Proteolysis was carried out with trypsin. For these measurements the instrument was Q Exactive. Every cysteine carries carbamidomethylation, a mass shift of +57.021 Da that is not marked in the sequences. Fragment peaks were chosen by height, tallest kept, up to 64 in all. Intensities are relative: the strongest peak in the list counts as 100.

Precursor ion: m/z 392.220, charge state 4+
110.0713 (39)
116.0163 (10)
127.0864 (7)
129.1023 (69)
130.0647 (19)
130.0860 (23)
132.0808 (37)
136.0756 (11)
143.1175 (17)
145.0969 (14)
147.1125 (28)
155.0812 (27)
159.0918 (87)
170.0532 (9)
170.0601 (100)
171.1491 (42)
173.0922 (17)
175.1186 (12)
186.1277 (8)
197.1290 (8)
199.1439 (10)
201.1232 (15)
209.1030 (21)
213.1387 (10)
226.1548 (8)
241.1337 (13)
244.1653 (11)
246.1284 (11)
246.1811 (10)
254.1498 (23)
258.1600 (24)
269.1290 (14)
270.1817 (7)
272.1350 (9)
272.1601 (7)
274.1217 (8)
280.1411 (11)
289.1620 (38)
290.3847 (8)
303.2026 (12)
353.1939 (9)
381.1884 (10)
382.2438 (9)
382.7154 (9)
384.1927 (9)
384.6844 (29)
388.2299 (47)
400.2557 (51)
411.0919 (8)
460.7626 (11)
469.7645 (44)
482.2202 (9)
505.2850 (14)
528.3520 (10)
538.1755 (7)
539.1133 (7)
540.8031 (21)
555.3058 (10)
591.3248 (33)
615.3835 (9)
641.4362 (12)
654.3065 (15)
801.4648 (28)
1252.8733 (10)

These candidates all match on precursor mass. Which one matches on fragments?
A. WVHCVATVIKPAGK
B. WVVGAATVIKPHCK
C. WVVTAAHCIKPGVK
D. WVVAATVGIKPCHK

C
Matching b and y ions: 1 for A, 2 for B, 11 for C and 3 for D.

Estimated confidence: 0.99
Fragment ions:
147.1125  y1
246.1811  y2
303.2026  y3
400.2557  y4
528.3520  y5
641.4362  y6
801.4648  y7
469.7645  y8++
505.2850  y9++
540.8031  y10++
591.3248  y11++
129.1023  y1-H2O
130.0860  y1-NH3
382.2438  y4-H2O
258.1600  a2
254.1498  PGV internal
272.1601  VTA internal
280.1411  AAH internal
381.1884  TAAH internal
482.2202  AHCI internal
110.0713  Imm-H
159.0918  Imm-W